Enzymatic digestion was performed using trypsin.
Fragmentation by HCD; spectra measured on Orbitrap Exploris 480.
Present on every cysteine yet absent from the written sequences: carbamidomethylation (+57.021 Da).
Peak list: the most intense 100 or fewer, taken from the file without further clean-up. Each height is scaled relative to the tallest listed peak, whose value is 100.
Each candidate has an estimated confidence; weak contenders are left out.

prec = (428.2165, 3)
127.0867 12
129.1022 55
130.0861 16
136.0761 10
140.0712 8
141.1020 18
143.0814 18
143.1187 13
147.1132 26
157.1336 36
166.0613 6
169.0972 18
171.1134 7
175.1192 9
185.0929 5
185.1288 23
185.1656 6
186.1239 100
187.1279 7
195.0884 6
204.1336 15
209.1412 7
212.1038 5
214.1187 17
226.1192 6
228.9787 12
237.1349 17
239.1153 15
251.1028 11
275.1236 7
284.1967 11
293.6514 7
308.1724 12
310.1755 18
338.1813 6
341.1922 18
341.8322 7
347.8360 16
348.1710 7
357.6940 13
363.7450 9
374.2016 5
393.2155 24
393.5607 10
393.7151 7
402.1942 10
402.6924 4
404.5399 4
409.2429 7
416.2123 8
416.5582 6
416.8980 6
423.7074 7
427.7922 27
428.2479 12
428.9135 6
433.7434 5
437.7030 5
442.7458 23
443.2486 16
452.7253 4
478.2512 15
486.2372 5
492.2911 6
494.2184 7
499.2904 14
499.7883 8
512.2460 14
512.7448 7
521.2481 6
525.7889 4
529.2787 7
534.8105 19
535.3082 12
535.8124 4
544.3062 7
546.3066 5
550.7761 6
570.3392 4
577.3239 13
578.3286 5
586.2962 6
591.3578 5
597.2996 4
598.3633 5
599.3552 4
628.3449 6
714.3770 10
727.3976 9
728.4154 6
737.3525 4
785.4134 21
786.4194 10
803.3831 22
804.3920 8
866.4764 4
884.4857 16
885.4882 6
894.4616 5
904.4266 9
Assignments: y1 at 147.1132, y2 at 310.1755, y3 at 409.2429, y4 at 546.3066, y6 at 803.3831, y6^2+ at 402.1942, y7 at 904.4266, y7^2+ at 452.7253, y8^2+ at 521.2481, y8^3+ at 347.8360, y10^3+ at 404.5399, b2 at 143.0814, b7 at 737.3525, b8^2+ at 437.7030, y1-18 at 129.1022, y1-17 at 130.0861, y4-17 at 529.2787, y8-18^2+ at 512.2460, y10-18^2+ at 597.2996, immonium Y at 136.0761, y8^3+ isotope at 348.1710, y6^2+ isotope at 402.6924, y8-18^2+ isotope at 512.7448, y6 isotope at 804.3920
Sequence: AAVHTPCHVYK [99%]
Modifications: only the fixed ones
Formula: C57H87N17O15S
Precursor error: -0.9 ppm
Share of listed intensity explained: 25%
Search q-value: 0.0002
Measured neutral mass: 1281.628 Da